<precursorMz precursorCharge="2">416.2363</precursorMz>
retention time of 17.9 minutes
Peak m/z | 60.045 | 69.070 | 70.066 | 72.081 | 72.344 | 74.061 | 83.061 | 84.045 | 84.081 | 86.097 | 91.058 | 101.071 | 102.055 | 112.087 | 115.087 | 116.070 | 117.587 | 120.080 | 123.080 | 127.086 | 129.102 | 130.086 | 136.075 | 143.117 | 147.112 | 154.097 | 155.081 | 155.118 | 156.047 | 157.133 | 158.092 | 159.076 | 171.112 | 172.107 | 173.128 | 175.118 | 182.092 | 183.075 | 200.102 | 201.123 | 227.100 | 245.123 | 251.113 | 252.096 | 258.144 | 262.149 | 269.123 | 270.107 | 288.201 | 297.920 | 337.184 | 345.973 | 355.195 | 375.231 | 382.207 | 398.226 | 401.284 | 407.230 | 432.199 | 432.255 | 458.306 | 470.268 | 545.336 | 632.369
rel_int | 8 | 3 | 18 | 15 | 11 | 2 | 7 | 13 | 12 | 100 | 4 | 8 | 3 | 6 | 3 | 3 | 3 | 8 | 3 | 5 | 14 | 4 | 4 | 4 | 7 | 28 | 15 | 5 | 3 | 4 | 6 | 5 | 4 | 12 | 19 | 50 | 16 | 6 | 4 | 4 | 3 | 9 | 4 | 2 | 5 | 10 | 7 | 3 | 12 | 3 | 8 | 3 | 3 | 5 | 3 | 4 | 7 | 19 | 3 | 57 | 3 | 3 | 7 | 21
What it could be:
- QASIGISR - 0.99
Modified residues: none | Molecular formula: C34H62N12O12 | Calculated mass: 830.4610 Da | Bond coverage: 6 of 7 | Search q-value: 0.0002 | Source protein: Uncharacterized protein (NITMOv2_1737, A0A0K2GC16) | Protein positions: 12-19 | Organism: Nitrospira moscoviensis | Measured neutral mass: 830.458 Da
What each peak is: 175.118: y1, 262.149: y2, 375.231: y3, 432.255: y4, 545.336: y5, 632.369: y6, 200.102: b2, 158.092: y1-NH3, 245.123: y2-NH3, 182.092: b2-H2O, 183.075: b2-NH3, 269.123: b3-H2O, 270.107: b3-NH3, 382.207: b4-H2O, 101.071: a1, 172.107: a2, 407.230: precursor-H2O^2+, 143.117: internal IG-CO, 159.076: internal AS, 171.112: internal IG, 173.128: internal SI-CO, 201.123: internal SI, 258.144: internal SIG, 60.045: imm(S), 84.045: imm(Q-NH3), 86.097: imm(L/I), 112.087: imm(R-NH3)

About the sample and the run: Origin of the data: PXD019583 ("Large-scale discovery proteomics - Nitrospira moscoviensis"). Sample from Nitrospira moscoviensis. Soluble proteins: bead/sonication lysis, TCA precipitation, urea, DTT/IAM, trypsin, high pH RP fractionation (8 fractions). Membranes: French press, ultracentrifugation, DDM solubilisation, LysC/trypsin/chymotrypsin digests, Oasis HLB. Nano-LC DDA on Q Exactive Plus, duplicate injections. Experimental condition: run type: fraction series; strain: M-1; genome: NZ_CP011801.1; material: cells; medium: NOB mineral salts medium with nitrite; setting: membrane bioreactor, steady state; extract: soluble protein fraction, high pH reversed-phase fractionated; fraction: high pH fraction 2. Proteolysis was carried out with trypsin.